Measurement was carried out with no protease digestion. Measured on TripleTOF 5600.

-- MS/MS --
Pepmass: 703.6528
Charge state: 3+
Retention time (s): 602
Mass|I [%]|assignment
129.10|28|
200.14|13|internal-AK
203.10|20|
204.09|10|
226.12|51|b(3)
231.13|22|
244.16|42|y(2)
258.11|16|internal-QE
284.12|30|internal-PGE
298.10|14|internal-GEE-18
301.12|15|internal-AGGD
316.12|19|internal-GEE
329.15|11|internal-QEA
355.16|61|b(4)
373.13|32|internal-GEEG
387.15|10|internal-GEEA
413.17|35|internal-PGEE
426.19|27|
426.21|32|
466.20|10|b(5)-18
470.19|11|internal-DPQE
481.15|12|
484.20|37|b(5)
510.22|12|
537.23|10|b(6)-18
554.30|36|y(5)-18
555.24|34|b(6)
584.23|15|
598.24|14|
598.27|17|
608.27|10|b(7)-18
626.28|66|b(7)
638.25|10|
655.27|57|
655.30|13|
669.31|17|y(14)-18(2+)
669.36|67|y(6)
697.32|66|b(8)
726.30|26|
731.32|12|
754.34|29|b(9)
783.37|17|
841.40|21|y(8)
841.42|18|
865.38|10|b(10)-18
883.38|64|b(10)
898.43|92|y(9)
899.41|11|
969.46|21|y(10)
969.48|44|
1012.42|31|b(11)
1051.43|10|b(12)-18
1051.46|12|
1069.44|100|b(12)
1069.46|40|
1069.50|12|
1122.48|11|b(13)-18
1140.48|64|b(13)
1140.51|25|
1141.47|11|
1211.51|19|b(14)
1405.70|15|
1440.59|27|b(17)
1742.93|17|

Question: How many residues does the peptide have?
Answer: 23 residues long.

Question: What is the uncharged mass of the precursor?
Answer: The m/z less the proton mass (1.00728), all multiplied by 3, is 2107.937 Da.

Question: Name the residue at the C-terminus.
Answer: The residue is proline (P).

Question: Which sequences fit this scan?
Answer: APGEEAAAGEEGAAGGDPQEAKP
Confidence: 85%
Alternative assignments: PAGEEAAAGEEGAAGGDPQEAKP (prob. 10%)
Two adjacent residues could be the other way round.